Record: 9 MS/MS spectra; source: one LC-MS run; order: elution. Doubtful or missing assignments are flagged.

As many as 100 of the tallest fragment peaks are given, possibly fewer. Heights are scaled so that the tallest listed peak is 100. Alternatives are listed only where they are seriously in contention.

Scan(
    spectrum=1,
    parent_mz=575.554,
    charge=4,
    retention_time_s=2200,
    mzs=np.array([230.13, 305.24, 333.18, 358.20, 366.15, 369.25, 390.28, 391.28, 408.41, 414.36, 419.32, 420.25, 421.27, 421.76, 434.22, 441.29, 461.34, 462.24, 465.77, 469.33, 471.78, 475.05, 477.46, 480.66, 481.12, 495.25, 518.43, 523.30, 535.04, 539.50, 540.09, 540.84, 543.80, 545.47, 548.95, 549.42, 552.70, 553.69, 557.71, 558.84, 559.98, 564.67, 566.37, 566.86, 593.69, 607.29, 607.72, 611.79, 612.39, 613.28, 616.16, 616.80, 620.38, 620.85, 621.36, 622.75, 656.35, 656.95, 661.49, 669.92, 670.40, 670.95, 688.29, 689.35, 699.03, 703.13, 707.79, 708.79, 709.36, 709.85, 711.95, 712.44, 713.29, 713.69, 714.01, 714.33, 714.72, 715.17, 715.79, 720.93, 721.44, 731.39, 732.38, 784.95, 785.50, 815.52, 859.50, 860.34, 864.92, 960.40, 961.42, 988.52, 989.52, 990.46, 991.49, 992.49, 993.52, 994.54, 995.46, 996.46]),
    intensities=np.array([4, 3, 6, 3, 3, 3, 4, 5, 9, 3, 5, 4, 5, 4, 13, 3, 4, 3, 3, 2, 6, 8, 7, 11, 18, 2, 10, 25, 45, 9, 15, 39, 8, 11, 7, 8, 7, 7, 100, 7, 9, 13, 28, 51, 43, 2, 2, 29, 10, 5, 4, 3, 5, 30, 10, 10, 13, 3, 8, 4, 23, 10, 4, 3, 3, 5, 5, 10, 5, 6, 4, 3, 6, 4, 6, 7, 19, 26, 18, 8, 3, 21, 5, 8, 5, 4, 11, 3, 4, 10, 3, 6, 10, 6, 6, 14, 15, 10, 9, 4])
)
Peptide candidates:
- (tmtpro)-K(tmtpro)SEN(deam)ATVTQC(cam)HTGTR [0.95]
Modified residues: a TMTpro tag on the N-terminus, a TMTpro tag on K1, deamidation on N4 and carbamidomethylation on C10
Elemental formula: C82[13C]14H161N25[15N]4O33S
Bond coverage: 7 of 14
Taxon: Streptomyces formicae
Observed mass: 2298.187 Da
Ions assigned:
m/z 333.18: y3
m/z 434.22: y4
m/z 481.12: y8²⁺
m/z 535.04: b4²⁺
m/z 620.85: b6²⁺
m/z 661.49: b7-H2O²⁺
m/z 670.40: b7²⁺
m/z 720.93: b8²⁺
m/z 731.39: y6
m/z 732.38: y6+i
m/z 859.50: y7
m/z 860.34: y7+i
m/z 960.40: y8
m/z 961.42: y8+i

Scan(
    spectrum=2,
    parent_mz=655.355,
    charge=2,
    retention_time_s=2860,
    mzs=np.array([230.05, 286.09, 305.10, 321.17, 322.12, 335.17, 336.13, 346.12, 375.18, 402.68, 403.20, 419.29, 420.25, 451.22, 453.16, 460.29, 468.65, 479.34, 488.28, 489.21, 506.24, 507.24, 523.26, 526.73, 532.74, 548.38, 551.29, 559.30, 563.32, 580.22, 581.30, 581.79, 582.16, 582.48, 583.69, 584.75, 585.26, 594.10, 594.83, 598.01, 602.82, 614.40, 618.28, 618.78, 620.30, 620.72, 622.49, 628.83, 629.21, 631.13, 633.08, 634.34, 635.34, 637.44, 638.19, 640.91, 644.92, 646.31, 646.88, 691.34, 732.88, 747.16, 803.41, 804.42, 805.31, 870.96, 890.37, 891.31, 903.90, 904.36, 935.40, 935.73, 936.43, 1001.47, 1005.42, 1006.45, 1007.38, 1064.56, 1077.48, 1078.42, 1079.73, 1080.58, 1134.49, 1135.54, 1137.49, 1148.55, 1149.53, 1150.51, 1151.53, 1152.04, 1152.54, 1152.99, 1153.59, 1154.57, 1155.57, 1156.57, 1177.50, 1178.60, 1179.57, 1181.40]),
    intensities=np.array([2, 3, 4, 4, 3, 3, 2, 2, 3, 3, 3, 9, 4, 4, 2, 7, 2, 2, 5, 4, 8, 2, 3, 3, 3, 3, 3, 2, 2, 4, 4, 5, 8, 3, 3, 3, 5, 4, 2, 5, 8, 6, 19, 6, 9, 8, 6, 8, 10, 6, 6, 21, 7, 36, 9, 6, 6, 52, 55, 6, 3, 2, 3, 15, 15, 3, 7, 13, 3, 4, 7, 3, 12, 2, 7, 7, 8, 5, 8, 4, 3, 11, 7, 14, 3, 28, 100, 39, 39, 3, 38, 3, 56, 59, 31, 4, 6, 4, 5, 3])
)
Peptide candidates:
- (tmtpro)-NSGAGLMAGAR at M+1 [0.90]
Modified residues: a TMTpro tag on the N-terminus
Elemental formula: C47[13C]7H94N16[15N]2O17S
Bond coverage: 9 of 10
Taxon: Streptomyces formicae
Observed mass: 1308.695 Da (M+1 peak)
Ions assigned:
m/z 286.09: y3-NH3
m/z 419.29: b1
m/z 506.24: b2
m/z 507.24: b2+i
m/z 563.32: b3
m/z 618.28: y6
m/z 634.34: b4
m/z 635.34: b4+i
m/z 646.31: prec-H2O²⁺
m/z 691.34: b5
m/z 803.41: y9
m/z 804.42: b6
m/z 890.37: y10
m/z 935.40: b7
m/z 1006.45: b8
m/z 1134.49: b10

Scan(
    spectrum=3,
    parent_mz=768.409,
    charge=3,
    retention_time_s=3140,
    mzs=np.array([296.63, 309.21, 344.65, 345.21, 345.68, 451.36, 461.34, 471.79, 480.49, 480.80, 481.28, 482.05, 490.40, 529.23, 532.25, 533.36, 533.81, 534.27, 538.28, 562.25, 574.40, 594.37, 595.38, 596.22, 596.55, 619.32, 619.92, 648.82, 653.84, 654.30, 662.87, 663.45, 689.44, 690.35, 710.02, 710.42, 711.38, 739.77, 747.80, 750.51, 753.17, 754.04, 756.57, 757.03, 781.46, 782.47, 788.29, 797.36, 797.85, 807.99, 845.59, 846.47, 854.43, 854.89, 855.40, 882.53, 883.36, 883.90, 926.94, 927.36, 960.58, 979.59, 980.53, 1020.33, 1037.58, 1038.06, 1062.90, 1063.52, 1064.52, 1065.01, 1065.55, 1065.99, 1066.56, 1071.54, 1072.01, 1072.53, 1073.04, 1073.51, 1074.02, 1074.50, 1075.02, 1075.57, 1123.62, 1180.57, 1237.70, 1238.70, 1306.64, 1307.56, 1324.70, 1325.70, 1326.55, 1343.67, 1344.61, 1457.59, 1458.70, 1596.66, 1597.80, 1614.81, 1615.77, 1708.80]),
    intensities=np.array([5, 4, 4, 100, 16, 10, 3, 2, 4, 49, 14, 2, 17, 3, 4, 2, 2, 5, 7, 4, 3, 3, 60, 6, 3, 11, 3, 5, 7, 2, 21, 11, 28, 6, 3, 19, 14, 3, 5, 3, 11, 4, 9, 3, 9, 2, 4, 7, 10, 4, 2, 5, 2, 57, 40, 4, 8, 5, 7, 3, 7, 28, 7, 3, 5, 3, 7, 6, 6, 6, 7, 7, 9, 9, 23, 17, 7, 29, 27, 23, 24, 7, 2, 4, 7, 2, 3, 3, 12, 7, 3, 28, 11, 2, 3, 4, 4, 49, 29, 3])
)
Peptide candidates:
- (tmtpro)-RIN(deam)GVDYNSPTADGSK(tmtpro) [0.98]
Modified residues: a TMTpro tag on the N-terminus, deamidation on N3 and a TMTpro tag on K16
Elemental formula: C86[13C]14H161N23[15N]4O34
Bond coverage: 14 of 15
Taxon: Streptomyces formicae
Observed mass: 2302.205 Da
Ions assigned:
m/z 345.21: b3²⁺
m/z 451.36: y1
m/z 461.34: b1
m/z 480.80: b6²⁺
m/z 490.40: y7²⁺
m/z 533.81: y8²⁺
m/z 538.28: y2
m/z 574.40: b2
m/z 595.38: y3
m/z 596.22: y3+i
m/z 619.32: b8²⁺
m/z 662.87: b9²⁺
m/z 689.44: b3
m/z 690.35: b3+i
m/z 710.42: y4
m/z 753.17: b11-H2O²⁺
m/z 781.46: y5
m/z 782.47: y5+i
m/z 797.85: b12²⁺
m/z 807.99: y13²⁺
m/z 845.59: b5
m/z 854.89: b13²⁺
m/z 882.53: y6
m/z 926.94: b15²⁺
m/z 960.58: b6
m/z 979.59: y7
m/z 980.53: y7+i
m/z 1066.56: y8
m/z 1123.62: b7
m/z 1180.57: y9
m/z 1237.70: b8
m/z 1238.70: b8+i
m/z 1306.64: b9-H2O
m/z 1307.56: b9-H2O+i
m/z 1324.70: b9
m/z 1343.67: y10
m/z 1344.61: y10+i
m/z 1458.70: y11
m/z 1597.80: y13-NH3
m/z 1614.81: y13
m/z 1615.77: y13+i
m/z 1708.80: b13

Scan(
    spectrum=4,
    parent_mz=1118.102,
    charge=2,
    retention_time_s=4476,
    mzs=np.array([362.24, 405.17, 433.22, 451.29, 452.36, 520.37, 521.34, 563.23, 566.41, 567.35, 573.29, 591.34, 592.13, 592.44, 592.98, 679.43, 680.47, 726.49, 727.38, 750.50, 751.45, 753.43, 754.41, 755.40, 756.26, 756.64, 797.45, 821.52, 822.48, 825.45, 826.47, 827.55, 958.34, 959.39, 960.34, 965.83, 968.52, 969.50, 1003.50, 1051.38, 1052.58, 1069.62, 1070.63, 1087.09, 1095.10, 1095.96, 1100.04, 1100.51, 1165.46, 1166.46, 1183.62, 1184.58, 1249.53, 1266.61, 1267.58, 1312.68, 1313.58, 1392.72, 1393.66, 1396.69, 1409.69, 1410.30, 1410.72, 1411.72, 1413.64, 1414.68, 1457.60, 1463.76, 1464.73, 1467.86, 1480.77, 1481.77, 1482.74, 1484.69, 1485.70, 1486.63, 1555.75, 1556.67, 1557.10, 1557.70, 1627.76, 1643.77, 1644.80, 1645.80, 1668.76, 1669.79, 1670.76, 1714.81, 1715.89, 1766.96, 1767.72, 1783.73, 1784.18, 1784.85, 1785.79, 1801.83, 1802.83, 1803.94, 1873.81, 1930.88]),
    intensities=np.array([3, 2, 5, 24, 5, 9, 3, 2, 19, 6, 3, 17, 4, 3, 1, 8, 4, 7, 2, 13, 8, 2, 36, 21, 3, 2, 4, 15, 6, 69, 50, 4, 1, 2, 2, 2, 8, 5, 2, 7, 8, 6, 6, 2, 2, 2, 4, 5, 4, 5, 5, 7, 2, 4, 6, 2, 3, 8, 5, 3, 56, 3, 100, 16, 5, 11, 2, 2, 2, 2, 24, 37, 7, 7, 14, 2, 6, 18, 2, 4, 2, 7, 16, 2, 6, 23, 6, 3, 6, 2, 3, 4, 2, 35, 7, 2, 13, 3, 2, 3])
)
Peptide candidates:
- (tmtpro)-GASAYAPENTFAAIDK(tmtpro) at M+1 [0.90]
- (tmtpro)-GASAYAPEN(deam)TFAAIDK(tmtpro) [0.05]
Modified residues: a TMTpro tag on the N-terminus and a TMTpro tag on K16
Elemental formula: C88[13C]14H158N20[15N]4O31
Bond coverage: 13 of 15
Taxon: Streptomyces formicae
Observed mass: 2234.189 Da (M+1 peak)
Ions assigned, taking the likeliest candidate:
m/z 362.24: b1
m/z 451.29: y1
m/z 452.36: y1+i
m/z 520.37: b3
m/z 521.34: b3+i
m/z 566.41: y2
m/z 567.35: y2+i
m/z 573.29: b4-H2O
m/z 591.34: b4
m/z 679.43: y3
m/z 680.47: y3+i
m/z 726.49: a5
m/z 750.50: y4
m/z 751.45: y4+i
m/z 754.41: b5
m/z 755.40: b5+i
m/z 797.45: a6
m/z 821.52: y5
m/z 825.45: b6
m/z 968.52: y6
m/z 969.50: y6+i
m/z 1052.58: y7-NH3
m/z 1069.62: y7
m/z 1183.62: y8
m/z 1266.61: b10
m/z 1392.72: y10-NH3
m/z 1393.66: y10-NH3+i
m/z 1396.69: b11-NH3
m/z 1409.69: y10
m/z 1413.64: b11
m/z 1463.76: y11-NH3
m/z 1464.73: y11-NH3+i
m/z 1480.77: y11
m/z 1484.69: b12
m/z 1555.75: b13
m/z 1643.77: y12
m/z 1668.76: b14
m/z 1714.81: y13
m/z 1784.85: y14-NH3
m/z 1785.79: y14-NH3+i

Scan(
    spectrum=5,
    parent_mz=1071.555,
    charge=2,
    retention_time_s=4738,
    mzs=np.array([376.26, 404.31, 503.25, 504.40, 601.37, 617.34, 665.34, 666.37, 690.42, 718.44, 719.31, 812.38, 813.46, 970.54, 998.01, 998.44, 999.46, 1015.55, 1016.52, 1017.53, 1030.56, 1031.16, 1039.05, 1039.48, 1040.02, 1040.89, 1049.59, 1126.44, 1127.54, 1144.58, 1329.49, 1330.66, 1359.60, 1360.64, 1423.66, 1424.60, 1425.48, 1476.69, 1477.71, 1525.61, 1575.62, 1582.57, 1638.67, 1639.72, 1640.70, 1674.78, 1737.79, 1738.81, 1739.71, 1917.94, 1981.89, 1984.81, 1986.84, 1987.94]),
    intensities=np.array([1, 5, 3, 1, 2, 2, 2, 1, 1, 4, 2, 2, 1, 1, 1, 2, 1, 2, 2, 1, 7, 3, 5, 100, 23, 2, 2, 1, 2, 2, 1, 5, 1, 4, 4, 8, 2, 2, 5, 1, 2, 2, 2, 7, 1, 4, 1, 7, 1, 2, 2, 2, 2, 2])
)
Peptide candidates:
- (tmtpro)-VVGGTPAEQ(deam)GEFPFM(ox)VR [0.75]
- (tmtpro)-VVGGTPAEQGEFPFM(ox)VR at M+1 [0.15]
Taxon: Streptomyces formicae
Observed mass: 2141.095 Da
Ions assigned, taking the likeliest candidate:
m/z 376.26: a1
m/z 404.31: b1
m/z 503.25: b2
m/z 504.40: b2+i
m/z 617.34: b4
m/z 665.34: y5
m/z 718.44: b5
m/z 719.31: b5+i
m/z 812.38: y6
m/z 813.46: y6+i
m/z 1015.55: b8
m/z 1144.58: b9
m/z 1330.66: b11
m/z 1424.60: y12
m/z 1425.48: y12+i
m/z 1477.71: b12
m/z 1639.72: y15
m/z 1640.70: y15+i
m/z 1738.81: y16
m/z 1739.71: y16+i

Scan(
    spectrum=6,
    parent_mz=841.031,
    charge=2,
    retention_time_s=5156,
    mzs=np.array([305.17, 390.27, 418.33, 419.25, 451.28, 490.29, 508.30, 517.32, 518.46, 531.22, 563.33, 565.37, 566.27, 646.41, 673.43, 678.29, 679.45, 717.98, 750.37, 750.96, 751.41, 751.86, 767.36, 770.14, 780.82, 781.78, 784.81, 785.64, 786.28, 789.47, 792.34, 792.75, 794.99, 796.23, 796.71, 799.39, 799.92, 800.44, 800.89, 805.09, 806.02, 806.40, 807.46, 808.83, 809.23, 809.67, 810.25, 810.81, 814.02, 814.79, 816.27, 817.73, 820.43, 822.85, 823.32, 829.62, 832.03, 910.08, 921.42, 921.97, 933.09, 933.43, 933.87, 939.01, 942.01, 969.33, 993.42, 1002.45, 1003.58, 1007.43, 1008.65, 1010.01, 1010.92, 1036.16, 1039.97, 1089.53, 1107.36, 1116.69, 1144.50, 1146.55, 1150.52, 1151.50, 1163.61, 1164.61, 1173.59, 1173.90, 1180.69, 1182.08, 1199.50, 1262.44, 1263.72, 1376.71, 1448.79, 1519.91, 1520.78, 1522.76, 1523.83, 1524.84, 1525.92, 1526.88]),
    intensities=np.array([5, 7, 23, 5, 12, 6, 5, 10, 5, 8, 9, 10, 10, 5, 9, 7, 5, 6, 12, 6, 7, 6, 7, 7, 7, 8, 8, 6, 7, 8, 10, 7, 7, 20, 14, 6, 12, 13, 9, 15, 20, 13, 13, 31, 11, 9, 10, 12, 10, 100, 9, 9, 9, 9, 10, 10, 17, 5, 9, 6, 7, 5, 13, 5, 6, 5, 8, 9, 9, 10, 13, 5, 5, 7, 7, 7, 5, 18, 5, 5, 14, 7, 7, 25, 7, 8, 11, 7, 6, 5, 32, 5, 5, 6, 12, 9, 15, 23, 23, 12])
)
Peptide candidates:
- (tmtpro)-LVGVSLELGGK(tmtpro) at M+1 [0.90]
Modified residues: a TMTpro tag on the N-terminus and a TMTpro tag on K11
Elemental formula: C64[13C]14H136N14[15N]4O21
Bond coverage: 7 of 10
Observed mass: 1680.047 Da (M+1 peak)
Ions assigned:
m/z 390.27: a1
m/z 418.33: b1
m/z 419.25: b1+i
m/z 451.28: y1
m/z 490.29: y2-H2O
m/z 508.30: y2
m/z 517.32: b2
m/z 565.37: y3
m/z 673.43: b4
m/z 678.29: y4
m/z 789.47: y5-H2O
m/z 1002.45: b7
m/z 1007.43: y7
m/z 1089.53: y8-NH3
m/z 1146.55: y9-NH3
m/z 1163.61: y9

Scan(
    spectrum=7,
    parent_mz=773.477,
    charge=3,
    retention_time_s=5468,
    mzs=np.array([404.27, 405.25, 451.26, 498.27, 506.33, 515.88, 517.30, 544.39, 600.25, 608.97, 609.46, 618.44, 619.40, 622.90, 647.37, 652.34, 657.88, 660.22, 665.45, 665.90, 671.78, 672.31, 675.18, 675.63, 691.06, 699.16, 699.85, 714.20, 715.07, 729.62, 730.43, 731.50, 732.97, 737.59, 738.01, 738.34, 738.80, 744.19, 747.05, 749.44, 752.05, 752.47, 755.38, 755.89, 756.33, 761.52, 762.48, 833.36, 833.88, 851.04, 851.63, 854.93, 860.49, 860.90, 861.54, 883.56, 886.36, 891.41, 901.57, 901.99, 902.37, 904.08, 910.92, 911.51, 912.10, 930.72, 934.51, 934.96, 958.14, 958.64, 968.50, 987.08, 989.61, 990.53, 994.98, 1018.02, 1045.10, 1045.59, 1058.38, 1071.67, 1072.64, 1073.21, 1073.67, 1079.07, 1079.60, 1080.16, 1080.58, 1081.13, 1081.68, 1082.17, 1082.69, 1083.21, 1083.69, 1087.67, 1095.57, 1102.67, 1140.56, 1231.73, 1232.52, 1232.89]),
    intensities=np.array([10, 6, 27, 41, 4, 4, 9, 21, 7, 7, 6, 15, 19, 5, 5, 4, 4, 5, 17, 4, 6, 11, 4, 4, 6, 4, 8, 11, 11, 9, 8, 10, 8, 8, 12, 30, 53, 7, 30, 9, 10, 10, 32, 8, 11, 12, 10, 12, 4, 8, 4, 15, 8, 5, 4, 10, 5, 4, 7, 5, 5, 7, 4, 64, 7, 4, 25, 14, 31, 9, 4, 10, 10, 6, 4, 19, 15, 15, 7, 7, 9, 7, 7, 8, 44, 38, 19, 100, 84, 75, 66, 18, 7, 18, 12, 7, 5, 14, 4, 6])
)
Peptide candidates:
- (tmtpro)-VLTIEELEGFK(tmtpro)K(tmtpro) [0.90]
Modified residues: a TMTpro tag on the N-terminus, a TMTpro tag on K11 and a TMTpro tag on K12
Elemental formula: C89[13C]21H183N17[15N]6O29
Bond coverage: 10 of 11
Taxon: Streptomyces formicae
Observed mass: 2317.409 Da
Ions assigned:
m/z 404.27: b1
m/z 451.26: y1
m/z 517.30: b2
m/z 544.39: y4²⁺
m/z 618.44: b3
m/z 665.45: y6²⁺
m/z 731.50: b4
m/z 851.04: y9²⁺
m/z 860.49: b5
m/z 883.56: y2
m/z 901.57: y10²⁺
m/z 934.51: b11²⁺
m/z 958.14: y11²⁺
m/z 989.61: b6
m/z 990.53: b6+i
m/z 1087.67: y4
m/z 1102.67: b7
m/z 1231.73: b8

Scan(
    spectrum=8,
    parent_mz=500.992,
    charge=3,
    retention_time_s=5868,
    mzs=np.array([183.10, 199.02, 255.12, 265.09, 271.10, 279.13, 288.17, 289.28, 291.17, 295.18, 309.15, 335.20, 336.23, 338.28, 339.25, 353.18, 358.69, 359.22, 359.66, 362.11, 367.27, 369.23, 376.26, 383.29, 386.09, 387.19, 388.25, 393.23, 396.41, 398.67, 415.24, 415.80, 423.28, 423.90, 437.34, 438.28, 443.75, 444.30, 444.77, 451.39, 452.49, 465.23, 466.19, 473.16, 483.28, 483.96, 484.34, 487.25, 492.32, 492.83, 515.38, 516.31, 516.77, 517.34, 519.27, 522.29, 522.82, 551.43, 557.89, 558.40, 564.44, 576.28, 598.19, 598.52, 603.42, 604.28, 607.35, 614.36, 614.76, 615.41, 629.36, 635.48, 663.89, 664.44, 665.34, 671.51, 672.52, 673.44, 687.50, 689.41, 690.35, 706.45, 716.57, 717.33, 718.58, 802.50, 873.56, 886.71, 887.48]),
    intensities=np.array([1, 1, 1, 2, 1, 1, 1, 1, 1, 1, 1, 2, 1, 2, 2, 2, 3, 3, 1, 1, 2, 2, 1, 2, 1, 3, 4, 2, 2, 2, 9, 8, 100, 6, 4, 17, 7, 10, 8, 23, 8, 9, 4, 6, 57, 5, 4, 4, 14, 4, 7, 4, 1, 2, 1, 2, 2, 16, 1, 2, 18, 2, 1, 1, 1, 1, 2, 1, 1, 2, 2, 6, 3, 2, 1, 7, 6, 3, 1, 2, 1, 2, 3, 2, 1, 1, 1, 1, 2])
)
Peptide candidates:
- (tmtpro)-LGQLLGVGAVLR at M+1 [0.85]
Modified residues: a TMTpro tag on the N-terminus
Elemental formula: C62[13C]7H123N17[15N]2O17
Bond coverage: 5 of 11
Taxon: Streptomyces formicae
Observed mass: 1499.954 Da (M+1 peak)
Ions assigned:
m/z 369.23: y3-H2O
m/z 387.19: y3
m/z 415.24: b5²⁺
m/z 443.75: b6²⁺
m/z 515.38: y5
m/z 671.51: y7
m/z 716.57: b4

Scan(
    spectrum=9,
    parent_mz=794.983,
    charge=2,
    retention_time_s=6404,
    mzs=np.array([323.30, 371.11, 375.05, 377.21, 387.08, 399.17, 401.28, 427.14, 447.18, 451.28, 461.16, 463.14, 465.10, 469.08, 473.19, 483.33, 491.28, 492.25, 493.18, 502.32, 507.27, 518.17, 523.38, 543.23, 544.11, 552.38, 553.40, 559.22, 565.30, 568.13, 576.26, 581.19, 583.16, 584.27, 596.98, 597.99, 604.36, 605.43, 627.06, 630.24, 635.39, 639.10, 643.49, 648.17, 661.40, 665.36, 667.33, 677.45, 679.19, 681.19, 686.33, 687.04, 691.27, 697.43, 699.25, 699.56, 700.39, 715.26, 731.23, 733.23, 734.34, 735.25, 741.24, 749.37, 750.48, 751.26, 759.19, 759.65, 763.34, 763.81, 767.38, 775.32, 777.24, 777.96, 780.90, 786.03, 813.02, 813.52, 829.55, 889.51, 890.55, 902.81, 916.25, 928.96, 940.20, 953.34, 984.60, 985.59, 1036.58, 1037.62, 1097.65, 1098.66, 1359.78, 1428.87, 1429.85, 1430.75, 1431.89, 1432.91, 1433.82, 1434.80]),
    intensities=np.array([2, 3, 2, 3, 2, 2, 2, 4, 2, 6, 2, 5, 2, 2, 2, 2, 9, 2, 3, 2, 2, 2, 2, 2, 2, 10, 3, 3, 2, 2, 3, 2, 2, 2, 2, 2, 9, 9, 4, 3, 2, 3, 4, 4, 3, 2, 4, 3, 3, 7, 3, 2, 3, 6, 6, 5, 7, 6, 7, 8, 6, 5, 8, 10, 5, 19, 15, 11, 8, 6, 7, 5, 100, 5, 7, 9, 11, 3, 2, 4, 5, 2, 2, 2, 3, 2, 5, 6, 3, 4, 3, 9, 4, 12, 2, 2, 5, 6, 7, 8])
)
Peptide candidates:
- (tmtpro)-WLWVFTK(tmtpro) at M+1 [0.50]
Observed mass: 1587.951 Da (M+1 peak)
Ions assigned:
m/z 451.28: y1
m/z 463.14: a1
m/z 491.28: b1
m/z 492.25: b1+i
m/z 552.38: y2
m/z 553.40: y2+i
m/z 576.26: a2
m/z 604.36: b2
m/z 699.56: y3
m/z 889.51: b4
m/z 984.60: y5
m/z 1036.58: b5
m/z 1097.65: y6

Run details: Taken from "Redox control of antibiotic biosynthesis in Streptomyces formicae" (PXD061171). The sample is from Streptomyces formicae. The protease here was trypsin. The mass spectrometer used was Orbitrap Eclipse, with CID as the fragmentation method. Fragments were measured at unit resolution, so match them within 0.5 m/z.